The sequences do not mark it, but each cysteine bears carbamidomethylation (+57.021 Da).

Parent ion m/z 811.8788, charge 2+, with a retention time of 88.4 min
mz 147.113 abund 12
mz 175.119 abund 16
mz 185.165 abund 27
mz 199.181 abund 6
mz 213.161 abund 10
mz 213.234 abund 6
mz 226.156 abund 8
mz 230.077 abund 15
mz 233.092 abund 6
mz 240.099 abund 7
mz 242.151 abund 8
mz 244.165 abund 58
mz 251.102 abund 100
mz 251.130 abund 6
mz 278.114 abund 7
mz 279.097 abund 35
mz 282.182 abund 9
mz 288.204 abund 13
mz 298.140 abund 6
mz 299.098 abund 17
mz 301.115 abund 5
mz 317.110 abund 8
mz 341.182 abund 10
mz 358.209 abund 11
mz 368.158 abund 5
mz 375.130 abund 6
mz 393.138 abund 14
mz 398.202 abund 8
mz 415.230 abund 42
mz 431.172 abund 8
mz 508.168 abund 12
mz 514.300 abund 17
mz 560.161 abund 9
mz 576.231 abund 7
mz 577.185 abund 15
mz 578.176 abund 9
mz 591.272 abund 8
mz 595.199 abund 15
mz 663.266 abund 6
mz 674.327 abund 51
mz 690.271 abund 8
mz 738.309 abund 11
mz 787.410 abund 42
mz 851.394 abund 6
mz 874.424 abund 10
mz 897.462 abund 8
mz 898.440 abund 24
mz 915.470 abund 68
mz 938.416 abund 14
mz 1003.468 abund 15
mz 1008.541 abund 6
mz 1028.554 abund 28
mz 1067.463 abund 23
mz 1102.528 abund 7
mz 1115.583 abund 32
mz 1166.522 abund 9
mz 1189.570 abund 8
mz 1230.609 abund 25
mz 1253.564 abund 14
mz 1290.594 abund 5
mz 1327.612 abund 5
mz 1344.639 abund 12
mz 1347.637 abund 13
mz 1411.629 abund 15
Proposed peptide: DYNDSIQLCVGNPK (confidence 99%)
Modified residues: only the fixed ones | Bond coverage: 12 of 13 | Order taken from the database: D1-Y2
Fragment ions:
- 147.11: y_1
- 244.17: y_2
- 358.21: y_3
- 415.23: y_4
- 514.30: y_5
- 674.33: y_6
- 787.41: y_7
- 915.47: y_8
- 1028.55: y_9
- 1115.58: y_10
- 1230.61: y_11
- 1344.64: y_12
- 279.10: b_2
- 393.14: b_3
- 508.17: b_4
- 595.20: b_5
- 226.16: y_2-H2O
- 341.18: y_3-NH3
- 398.20: y_4-NH3
- 898.44: y_8-NH3
- 1327.61: y_12-NH3
- 375.13: b_3-H2O
- 577.19: b_5-H2O
- 578.18: b_5-NH3
- 690.27: b_6-H2O
- 251.10: a_2
- 230.08: internal-ND
- 242.15: internal-IQ
- 278.11: internal-YN
- 299.10: internal-NDS-H2O
- 317.11: internal-NDS
- 431.17: internal-CVGN

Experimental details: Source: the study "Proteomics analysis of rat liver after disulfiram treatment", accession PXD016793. This sample is of Rattus norvegicus origin. Peptides were generated by digestion with trypsin. Fragmentation was carried out by HCD, with Q Exactive as the instrument.